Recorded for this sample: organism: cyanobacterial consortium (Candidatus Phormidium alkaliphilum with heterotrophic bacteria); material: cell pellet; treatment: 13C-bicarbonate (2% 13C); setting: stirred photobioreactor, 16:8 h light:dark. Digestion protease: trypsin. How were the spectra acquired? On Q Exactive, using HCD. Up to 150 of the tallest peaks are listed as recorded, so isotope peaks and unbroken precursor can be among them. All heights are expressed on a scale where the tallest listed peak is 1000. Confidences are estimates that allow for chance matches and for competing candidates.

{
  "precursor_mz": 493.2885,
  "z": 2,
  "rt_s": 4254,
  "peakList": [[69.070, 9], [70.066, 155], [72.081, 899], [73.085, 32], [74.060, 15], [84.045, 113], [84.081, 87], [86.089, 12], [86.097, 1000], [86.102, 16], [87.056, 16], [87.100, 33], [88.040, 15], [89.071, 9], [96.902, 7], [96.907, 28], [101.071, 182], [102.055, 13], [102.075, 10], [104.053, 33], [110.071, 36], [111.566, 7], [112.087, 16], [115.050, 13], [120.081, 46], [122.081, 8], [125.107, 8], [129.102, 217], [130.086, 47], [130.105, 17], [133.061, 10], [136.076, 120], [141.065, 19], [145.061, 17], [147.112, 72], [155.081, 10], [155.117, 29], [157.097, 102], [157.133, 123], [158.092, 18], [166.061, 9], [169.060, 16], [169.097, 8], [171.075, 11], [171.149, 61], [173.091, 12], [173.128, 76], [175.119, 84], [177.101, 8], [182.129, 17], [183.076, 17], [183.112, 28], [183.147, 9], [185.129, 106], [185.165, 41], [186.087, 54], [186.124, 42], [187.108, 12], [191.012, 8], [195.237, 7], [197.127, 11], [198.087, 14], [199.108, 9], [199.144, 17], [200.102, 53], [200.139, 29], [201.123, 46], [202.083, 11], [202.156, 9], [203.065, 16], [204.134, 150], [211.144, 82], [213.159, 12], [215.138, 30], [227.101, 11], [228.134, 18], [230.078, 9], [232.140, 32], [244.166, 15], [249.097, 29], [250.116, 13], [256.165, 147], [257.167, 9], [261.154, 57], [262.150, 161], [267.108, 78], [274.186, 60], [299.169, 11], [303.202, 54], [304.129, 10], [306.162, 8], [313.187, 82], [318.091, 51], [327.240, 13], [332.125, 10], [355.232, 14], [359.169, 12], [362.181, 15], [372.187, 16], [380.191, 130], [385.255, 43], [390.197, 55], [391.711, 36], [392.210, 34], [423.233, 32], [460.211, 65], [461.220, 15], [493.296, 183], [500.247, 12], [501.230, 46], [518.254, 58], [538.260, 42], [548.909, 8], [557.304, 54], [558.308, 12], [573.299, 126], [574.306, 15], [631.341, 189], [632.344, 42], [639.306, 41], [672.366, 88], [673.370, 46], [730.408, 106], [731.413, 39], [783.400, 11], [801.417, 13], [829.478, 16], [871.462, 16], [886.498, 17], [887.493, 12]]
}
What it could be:
  VGVVIQEGGK, 0.99
Mods: none
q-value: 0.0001
Annotated peaks:
m/z 147.112: y1
m/z 204.134: y2
m/z 261.154: y3
m/z 390.197: y4
m/z 518.254: y5
m/z 631.341: y6
m/z 730.408: y7
m/z 829.478: y8
m/z 886.498: y9
m/z 157.097: b2
m/z 256.165: b3
m/z 355.232: b4
m/z 130.086: y1-17
m/z 186.124: y2-18
m/z 187.108: y2-17
m/z 372.187: y4-18
m/z 500.247: y5-18
m/z 501.230: y5-17
m/z 129.102: a2
m/z 327.240: a4
m/z 87.056: internal GG-28
m/z 115.050: internal GG
m/z 171.149: internal VV-28
m/z 185.165: internal VI-28
m/z 199.144: internal VV
m/z 213.159: internal VI
m/z 72.081: immonium V
m/z 84.045: immonium E-18
m/z 84.081: immonium K-17
m/z 86.097: immonium L/I
m/z 101.071: immonium Q
m/z 102.055: immonium E
m/z 73.085: immonium V+i
m/z 87.100: immonium L/I+i
m/z 102.075: immonium Q+i
m/z 130.105: a2+i
m/z 257.167: b3+i
m/z 632.344: y6+i
m/z 731.413: y7+i
m/z 887.493: y9+i